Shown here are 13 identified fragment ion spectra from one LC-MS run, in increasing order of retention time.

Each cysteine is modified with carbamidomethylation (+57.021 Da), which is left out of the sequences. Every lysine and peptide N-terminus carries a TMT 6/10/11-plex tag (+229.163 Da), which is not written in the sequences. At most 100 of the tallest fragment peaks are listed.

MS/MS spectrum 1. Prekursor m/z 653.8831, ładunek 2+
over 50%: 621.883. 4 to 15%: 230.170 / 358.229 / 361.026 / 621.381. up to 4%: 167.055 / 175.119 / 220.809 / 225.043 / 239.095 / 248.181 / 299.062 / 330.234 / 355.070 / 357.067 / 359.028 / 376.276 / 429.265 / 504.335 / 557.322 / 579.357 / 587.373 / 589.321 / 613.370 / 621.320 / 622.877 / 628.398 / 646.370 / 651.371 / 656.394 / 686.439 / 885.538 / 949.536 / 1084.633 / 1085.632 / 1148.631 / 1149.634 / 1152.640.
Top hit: QAQVM[Oxidation]QK (prob. 90%)
Annotated peaks: precursor-CH4SO^2 621.883, whole tag 230.170, b1 358.229, a4 628.398, b3 557.322, y3-CH4SO 587.373, b2 429.265, y1 376.276, b4 656.394, y6-CH4SO 885.538, a1 330.234, y2 504.335, y6 949.536, y3 651.371, y4-CH4SO 686.439

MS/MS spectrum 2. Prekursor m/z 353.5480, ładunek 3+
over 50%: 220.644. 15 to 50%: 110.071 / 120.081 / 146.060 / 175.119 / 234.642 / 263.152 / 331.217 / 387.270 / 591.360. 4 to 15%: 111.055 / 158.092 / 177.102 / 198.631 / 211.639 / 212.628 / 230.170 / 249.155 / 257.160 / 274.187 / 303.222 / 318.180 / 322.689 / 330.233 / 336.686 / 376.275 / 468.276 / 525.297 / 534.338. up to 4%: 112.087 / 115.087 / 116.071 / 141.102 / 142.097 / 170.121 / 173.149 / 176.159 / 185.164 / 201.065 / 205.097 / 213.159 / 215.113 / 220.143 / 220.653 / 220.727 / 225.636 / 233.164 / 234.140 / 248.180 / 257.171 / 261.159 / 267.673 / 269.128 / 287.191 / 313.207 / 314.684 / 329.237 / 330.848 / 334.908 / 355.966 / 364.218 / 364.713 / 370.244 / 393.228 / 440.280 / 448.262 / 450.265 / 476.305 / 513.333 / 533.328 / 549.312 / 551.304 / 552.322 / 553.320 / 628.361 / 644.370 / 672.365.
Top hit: THGFLVR (prob. 99%)
Annotated peaks: b2^2 234.642, y3 387.270, immonium H 110.071, immonium F 120.081, y5 591.360, y1 175.119, b3^2 263.152, b1 331.217, y2 274.187, y4 534.338, internal-GF-CO 177.102, b3 525.297, whole tag 230.170, y1-NH3 158.092, b4^2 336.686, b2 468.276, y2-NH3 257.160, internal-GFL 318.180, a1 303.222, internal-GF 205.097, internal-LV-CO 185.164, y6^2 364.713, internal-LV 213.159, immonium R-NH3 112.087, a2 440.280, b4 672.365, y3-NH3 370.244, internal-FL-CO 233.164, internal-FL 261.159, y4^2 267.673, a4 644.370, b5^2 393.228, b2-H2O^2 225.636, b2-H2O 450.265

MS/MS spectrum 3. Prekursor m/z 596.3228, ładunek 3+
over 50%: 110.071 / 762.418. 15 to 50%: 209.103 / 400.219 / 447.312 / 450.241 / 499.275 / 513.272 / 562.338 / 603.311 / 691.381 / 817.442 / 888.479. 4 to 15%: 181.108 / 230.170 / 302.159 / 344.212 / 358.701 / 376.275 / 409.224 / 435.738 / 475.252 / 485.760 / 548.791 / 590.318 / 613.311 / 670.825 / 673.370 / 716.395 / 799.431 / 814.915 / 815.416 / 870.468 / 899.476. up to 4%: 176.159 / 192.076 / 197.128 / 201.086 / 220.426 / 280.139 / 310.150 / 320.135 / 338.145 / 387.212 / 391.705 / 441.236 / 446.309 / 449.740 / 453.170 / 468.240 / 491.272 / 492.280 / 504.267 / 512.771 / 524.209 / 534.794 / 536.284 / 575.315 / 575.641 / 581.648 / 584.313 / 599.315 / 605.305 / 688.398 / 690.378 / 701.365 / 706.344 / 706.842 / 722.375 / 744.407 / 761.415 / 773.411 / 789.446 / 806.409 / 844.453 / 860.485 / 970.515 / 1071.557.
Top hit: NMQLTAHAEDAK (prob. 99%)
Annotated peaks: immonium H 110.071, y5 762.418, b6 888.479, y4 691.381, y2 447.312, y6^2 450.241, b7^2 513.272, y3 562.338, b5 817.442, b3 603.311, internal-AH 209.103, b8^2 548.791, y1 376.275, b4 716.395, whole tag 230.170, precursor-H2O^3 590.318, internal-AH-CO 181.108, b6-H2O 870.468, b10^2 670.825, y6 899.476, b9^2 613.311, b5-H2O 799.431, b2 475.252, b1 344.212, y7^2 485.760, y4-H2O 673.370, y6-H2O^2 441.236, a6 860.485, y7 970.515, internal-HAE 338.145, y8^2 536.284, internal-AHA 280.139, internal-HAED 453.170, internal-HAE-H2O 320.135, b11^2+i 706.842, y5-H2O 744.407, y8 1071.557, b11^2 706.344, a4 688.398, a3 575.315, y9-NH3^2 584.313, a5 789.446, b7-H2O^2 504.267, y11^2 722.375, internal-AE 201.086, internal-TAH 310.150

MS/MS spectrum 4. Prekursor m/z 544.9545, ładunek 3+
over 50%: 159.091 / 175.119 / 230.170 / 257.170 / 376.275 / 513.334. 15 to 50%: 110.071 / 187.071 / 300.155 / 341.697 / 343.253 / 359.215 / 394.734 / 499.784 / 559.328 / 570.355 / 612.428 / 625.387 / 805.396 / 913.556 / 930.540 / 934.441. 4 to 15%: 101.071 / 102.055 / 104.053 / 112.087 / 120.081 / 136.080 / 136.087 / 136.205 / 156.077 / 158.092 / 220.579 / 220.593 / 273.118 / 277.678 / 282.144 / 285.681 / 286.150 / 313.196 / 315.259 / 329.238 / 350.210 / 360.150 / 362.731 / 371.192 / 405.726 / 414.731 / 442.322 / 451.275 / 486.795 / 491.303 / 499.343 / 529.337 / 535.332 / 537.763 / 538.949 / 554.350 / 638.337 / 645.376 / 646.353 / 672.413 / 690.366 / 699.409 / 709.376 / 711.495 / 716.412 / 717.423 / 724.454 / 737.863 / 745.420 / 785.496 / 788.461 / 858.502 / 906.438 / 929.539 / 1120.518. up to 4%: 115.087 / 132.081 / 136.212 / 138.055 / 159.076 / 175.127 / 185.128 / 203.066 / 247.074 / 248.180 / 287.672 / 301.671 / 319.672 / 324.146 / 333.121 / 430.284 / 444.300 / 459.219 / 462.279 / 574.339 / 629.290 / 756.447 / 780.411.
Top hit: ITDMDEWHK (prob. 99%)
Annotated peaks: y1 376.275, y2^2 257.170, y2 513.334, immonium W 159.091, whole tag 230.170, immonium H 110.071, b5 805.396, b1 343.253, b6 934.441, b3 559.328, y3-NH3^2 341.697, immonium E 102.055, y3^2 350.210, a1 315.259, y4-H2O^2 405.726, y3 699.409, b4 690.366, a6 906.438, b7 1120.518, precursor-H2O^3 538.949, y6^2 537.763, y4^2 414.731, immonium M 104.053, b2 444.300, internal-WH 324.146, b8^2 629.290, internal-DM 247.074
Probable co-eluting peptide: LVGIVSDR, charge 2, m/z 544.34; its peaks: y1 175.119, b2 442.322, b3 499.343, b4 612.428, y6 646.353, b5 711.495, y7 745.420, b7 913.556

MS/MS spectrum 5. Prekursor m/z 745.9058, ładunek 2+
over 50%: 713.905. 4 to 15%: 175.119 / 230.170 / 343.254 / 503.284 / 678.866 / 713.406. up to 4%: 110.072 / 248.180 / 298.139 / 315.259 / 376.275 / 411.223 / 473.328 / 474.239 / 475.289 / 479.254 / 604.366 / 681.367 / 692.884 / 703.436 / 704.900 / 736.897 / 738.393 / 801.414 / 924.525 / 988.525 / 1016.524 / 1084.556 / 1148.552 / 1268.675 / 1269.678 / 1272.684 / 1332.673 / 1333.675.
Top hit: LCPSNVGM[Oxidation]LVR (prob. 90%)
Annotated peaks: precursor-CH4SO^2 713.905, whole tag 230.170, b1 343.254, y1 175.119, b2 503.284, y9-CH4SO 924.525, y10-CH4SO 1084.556, a1 315.259, y9 988.525, precursor-H2O^2 736.897, a2 475.289, y10 1148.552, b5 801.414

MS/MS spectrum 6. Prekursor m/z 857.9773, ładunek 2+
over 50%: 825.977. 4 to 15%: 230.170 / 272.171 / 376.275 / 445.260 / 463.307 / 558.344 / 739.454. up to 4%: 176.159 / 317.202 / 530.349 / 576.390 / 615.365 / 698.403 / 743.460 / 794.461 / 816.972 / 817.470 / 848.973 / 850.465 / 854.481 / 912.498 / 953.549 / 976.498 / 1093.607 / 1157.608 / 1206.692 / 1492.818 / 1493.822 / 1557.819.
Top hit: SQLGM[Oxidation]VDYLSK (prob. 99%)
Annotated peaks: precursor-CH4SO^2 825.977, whole tag 230.170, y4 739.454, y1 376.275, b2 445.260, y2 463.307, b3 558.344, b7-CH4SO 912.498, b1 317.202, b7 976.498, precursor-H2O^2 848.973, y8-CH4SO 1093.607, y5 854.481, y3 576.390, b4 615.365, a3 530.349, y6 953.549, b5-CH4SO 698.403, y9-CH4SO 1206.692, y8 1157.608

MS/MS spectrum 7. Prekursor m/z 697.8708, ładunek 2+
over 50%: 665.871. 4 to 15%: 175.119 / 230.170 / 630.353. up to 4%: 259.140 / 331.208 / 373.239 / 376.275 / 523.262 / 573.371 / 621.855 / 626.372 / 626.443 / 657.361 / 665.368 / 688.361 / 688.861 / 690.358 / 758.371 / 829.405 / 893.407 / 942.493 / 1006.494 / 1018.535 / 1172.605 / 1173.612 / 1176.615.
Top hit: M[Oxidation]NAMEAILTR (prob. 85%) / anything else (prob. 15%)
Annotated peaks: precursor-CH4SO^2 665.871, y1 175.119, whole tag 230.170, y5 573.371, b5-CH4SO 758.371, y2-NH3 259.140, y9 1018.535, precursor-H2O^2 688.861, b6-CH4SO 829.405, b7-CH4SO 942.493, b6 893.407, b7 1006.494

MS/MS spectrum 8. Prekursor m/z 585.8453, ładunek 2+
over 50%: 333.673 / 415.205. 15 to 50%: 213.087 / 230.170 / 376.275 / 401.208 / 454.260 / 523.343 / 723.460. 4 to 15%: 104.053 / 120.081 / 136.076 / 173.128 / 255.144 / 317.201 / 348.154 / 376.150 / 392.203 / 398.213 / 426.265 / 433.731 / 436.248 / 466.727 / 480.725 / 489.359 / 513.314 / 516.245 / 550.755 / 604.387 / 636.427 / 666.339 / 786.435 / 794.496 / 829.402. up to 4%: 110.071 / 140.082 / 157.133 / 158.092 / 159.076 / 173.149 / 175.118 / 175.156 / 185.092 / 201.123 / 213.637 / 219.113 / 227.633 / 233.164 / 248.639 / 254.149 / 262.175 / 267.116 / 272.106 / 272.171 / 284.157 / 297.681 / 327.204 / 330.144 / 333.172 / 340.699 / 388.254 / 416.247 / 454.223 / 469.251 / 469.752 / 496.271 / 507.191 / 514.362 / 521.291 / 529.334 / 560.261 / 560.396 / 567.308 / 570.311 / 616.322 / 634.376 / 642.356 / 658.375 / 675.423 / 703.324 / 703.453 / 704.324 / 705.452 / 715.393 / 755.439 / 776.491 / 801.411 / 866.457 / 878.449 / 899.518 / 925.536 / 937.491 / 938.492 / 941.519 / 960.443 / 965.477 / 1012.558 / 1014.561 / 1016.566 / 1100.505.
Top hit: WIEGALPR (prob. 90%)
Annotated peaks: whole tag 230.170, y2-NH3 255.144, b5 786.435, y5 513.314, y1 175.118, b1 416.247, y7 755.439, b6 899.518, y2 272.171, y1-NH3 158.092, b3 658.375, b2 529.334, a1 388.254, b4 715.393, y6 642.356
Probable co-eluting peptide: SHPDYMASLFK, charge 3, m/z 585.32; its peaks: y1 376.275, b2 454.260, y2 523.343, y3 636.427, b4 666.339, y4 723.460, y5 794.496, b5 829.402, y6 925.536, b6 960.443

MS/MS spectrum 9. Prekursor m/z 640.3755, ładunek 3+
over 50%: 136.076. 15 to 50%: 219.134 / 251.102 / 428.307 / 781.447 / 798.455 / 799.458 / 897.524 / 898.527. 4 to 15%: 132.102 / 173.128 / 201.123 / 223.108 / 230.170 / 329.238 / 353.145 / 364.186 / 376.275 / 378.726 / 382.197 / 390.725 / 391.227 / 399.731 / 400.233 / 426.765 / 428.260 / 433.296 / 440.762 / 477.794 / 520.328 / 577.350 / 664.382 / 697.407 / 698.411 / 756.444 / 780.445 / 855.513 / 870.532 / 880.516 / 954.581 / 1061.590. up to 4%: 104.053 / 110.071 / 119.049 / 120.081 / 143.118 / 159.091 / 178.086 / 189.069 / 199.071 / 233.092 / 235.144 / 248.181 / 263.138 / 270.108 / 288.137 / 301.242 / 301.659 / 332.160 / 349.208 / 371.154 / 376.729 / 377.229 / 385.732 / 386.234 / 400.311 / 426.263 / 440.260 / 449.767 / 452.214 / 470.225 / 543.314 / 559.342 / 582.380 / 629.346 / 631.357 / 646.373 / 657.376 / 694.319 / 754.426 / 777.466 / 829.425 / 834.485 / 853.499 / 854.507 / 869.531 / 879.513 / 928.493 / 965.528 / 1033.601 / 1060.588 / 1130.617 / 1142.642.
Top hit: QGEIVVVMGLSGSGK (prob. 90%)
Annotated peaks: y14^2 781.447, y4 577.350, b5 756.444, b6 855.513, y5 664.382, whole tag 230.170, y2 433.296, y3 520.328, b7 954.581, y1 376.275, b4 657.376, y7 834.485, immonium M 104.053, b9 1142.642, y6 777.466, y5-H2O 646.373, y8 965.528, y4-H2O 559.342
Probable co-eluting peptide: VVPGDTVYSL, charge 2, m/z 639.86; its peaks: y1 132.102, y2 219.134, y3 382.197, b2 428.307, b4 582.380, b5 697.407, b6 798.455, b7 897.524, b8 1060.588

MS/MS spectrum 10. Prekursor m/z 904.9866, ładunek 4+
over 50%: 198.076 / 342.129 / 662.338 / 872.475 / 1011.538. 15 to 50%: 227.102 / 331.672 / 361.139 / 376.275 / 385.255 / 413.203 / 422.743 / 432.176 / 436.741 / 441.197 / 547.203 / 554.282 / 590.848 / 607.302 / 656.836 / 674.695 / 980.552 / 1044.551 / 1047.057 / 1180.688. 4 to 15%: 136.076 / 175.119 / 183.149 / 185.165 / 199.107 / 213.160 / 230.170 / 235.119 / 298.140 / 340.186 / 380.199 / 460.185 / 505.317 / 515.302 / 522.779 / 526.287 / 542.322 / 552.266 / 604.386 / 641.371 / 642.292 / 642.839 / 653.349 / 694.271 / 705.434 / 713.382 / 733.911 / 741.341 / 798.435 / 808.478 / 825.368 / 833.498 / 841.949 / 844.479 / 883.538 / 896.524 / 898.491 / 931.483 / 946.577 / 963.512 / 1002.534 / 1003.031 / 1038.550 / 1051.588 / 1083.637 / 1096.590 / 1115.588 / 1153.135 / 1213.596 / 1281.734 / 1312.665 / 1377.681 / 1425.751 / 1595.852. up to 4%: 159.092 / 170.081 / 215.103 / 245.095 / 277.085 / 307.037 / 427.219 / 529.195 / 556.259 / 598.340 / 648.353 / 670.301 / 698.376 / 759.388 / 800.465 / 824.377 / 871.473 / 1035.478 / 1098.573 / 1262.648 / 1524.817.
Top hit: GVEM[Oxidation]PLPEDVIVAPELSENATPHLQTVEK (prob. 99%)
Annotated peaks: b6 872.475, internal-PED 342.129, y16^2 1011.538, b4 662.338, internal-PEDV 441.197, y8 1180.688, y1 376.275, y17^2 1047.057, y8^2 590.848, y16^3 674.695, internal-PEDVI 554.282, y13^2 841.949, b9 1213.596, b10 1312.665, internal-LPE 340.186, y18^2 1096.590, y4 705.434, y2 505.317, y16-NH3^2 1003.031, b3 515.302, y14^2 898.491, y5 833.498, y6 946.577, internal-PLPED 552.266, whole tag 230.170, b6-CH4SO 808.478, y16-H2O^2 1002.534, y3 604.386, y11^2 733.911, y9 1281.734, y12^2 798.435, a6 844.479, y19^2 1153.135, internal-PEDVIV 653.349, b13 1595.852, y9^2 641.371, y7^2 542.322, b11 1425.751, y7 1083.637, y17-NH3^2 1038.550, internal-APE 298.140, y17^3 698.376, internal-PELS 427.219, internal-PELSEN 670.301, b4-CH4SO 598.340, b5 759.388, internal-PELSE 556.259, b12 1524.817, b8 1098.573

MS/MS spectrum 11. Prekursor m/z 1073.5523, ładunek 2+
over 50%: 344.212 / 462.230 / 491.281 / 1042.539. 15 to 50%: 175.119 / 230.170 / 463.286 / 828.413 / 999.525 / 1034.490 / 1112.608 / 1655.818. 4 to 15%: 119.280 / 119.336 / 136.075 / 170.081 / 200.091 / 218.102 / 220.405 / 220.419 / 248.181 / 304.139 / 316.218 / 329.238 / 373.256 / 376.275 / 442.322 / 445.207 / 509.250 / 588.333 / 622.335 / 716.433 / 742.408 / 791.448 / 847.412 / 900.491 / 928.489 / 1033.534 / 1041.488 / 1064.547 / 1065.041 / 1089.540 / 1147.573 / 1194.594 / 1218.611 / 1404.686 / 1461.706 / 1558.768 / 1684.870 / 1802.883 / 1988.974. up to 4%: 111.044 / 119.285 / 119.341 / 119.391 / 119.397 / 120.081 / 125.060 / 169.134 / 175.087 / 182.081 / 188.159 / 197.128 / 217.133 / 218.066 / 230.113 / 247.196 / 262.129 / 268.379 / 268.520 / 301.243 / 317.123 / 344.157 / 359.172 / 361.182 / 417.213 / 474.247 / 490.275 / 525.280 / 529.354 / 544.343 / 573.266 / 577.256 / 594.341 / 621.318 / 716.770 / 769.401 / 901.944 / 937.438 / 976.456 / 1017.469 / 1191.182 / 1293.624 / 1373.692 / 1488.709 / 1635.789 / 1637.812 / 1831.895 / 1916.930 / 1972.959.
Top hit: NFPPGWALPGGFVDTGER (prob. 99%)
Annotated peaks: b2 491.281, y4 462.230, b1 344.212, a2 463.286, y10 1034.490, whole tag 230.170, y16 1655.818, y16^2 828.413, y1 175.119, b8 1112.608, b7 999.525, y15 1558.768, b3 588.333, precursor-NH3^2 1065.041, y12 1218.611, a1 316.218, y11 1147.573, internal-PPGWAL 622.335, b6 928.489, b14 1684.870, y17 1802.883, b5 742.408, a6 900.491, y4-NH3 445.207, precursor-H2O^2 1064.547, y13 1404.686, y14 1461.706, internal-PPGWA 509.250, y10-NH3 1017.469, y5 577.256, internal-PGGFVD 573.266, y16-H2O 1637.812, immonium F 120.081, y3 361.182, y9 937.438, internal-PGWAL 525.280, internal-PGGF 359.172, y3-NH3 344.157, y17^2 901.944

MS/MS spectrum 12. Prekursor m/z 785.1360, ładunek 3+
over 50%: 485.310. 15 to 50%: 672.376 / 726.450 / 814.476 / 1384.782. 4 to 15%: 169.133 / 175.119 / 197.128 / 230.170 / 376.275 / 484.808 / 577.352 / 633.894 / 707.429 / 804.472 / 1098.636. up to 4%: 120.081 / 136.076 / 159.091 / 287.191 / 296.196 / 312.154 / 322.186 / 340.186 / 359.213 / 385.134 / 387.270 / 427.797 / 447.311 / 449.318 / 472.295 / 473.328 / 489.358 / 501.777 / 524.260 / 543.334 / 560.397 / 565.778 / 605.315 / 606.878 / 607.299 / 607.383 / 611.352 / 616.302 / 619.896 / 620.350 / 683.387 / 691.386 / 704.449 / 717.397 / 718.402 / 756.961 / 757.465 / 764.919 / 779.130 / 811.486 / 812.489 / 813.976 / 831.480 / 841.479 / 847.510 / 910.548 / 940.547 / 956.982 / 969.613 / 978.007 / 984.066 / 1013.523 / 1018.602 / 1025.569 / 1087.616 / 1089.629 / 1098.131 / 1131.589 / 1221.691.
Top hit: GPLKDPSIFVDPIELVR (prob. 99%)
Annotated peaks: b5^2 485.310, y6 726.450, b11^2 814.476, y12 1384.782, y1 175.119, b8^2 633.894, whole tag 230.170, b7^2 577.352, b9^2 707.429, b10^2+i 757.465, b10^2 756.961, y3 387.270, b14^2 984.066, b1 287.191, y9 1087.616, internal-VDP 312.154, b4^2 427.797, y7 841.479, internal-PIE 340.186, y8 940.547, b5 969.613, precursor-H2O^3 779.130, immonium F 120.081, b13-H2O^2 910.548

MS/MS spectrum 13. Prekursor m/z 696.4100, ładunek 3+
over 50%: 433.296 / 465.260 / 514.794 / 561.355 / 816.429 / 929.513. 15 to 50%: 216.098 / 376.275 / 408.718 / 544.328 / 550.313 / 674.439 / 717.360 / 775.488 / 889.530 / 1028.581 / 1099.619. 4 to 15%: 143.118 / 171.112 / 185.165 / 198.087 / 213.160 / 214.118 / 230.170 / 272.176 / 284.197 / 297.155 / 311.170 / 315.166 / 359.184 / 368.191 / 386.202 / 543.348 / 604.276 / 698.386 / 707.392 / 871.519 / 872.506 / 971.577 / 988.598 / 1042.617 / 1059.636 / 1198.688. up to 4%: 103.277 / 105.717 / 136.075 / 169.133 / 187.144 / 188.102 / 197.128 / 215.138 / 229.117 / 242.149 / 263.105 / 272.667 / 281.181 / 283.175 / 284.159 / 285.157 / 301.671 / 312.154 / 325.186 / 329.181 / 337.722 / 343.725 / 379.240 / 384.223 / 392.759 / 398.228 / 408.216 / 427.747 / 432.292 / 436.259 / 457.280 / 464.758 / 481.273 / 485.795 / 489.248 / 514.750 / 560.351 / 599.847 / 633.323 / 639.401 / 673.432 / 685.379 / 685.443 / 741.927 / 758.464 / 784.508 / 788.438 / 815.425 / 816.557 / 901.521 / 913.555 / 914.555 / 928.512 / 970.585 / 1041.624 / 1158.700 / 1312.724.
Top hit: SGDDLVLVAVNTLQGK (prob. 99%)
Annotated peaks: y2 433.296, b6 816.429, y3 561.355, b7 929.513, b5 717.360, y4 674.439, y6 889.530, b9 1099.619, b8 1028.581, y1 376.275, y5 775.488, internal-NT 216.098, y3-NH3 544.328, y6-NH3 872.506, b4 604.276, whole tag 230.170, y7 988.598, internal-LV 213.160, b10 1198.688, internal-VA 171.112, y6-H2O 871.519, internal-NT-H2O 198.087, y8 1059.636, internal-LVA 284.197, internal-VNT-H2O 297.155, internal-VA-CO 143.118, internal-VNT 315.166, y7-NH3 971.577, y8-NH3 1042.617, internal-VN 214.118, y3-H2O 543.348, internal-LV-CO 185.165, internal-AVNT 386.202, internal-NTL-H2O 311.170, b3 489.248, y3^2 281.181, internal-TL-CO 187.144, internal-TL 215.138, internal-TL-H2O 197.128, internal-LQ 242.149, internal-NTL 329.181, y8-H2O 1041.624, y4^2 337.722, y3-NH3^2 272.667, y7-H2O^2 485.795, y6-H2O^2 436.259, internal-NT-CO 188.102, y7-H2O 970.585, internal-AVN 285.157, y5-H2O^2 379.240, y9 1158.700, a6 788.438, b11 1312.724, a7 901.521, y5-NH3 758.464, internal-DL 229.117, internal-VAVN 384.223

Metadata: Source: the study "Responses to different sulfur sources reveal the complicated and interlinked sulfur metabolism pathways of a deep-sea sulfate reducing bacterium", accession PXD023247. Material from Oceanidesulfovibrio marinus was analysed. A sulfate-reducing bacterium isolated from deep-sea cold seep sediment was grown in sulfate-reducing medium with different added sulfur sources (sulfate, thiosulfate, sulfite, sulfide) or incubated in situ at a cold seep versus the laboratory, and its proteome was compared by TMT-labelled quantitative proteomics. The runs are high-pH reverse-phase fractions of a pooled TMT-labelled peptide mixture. Sample conditions: run type: fraction series; strain: CS1; material: cells. The proteins underwent trypsin digestion. Instrument used: Q Exactive Plus. Fragmentation used: HCD.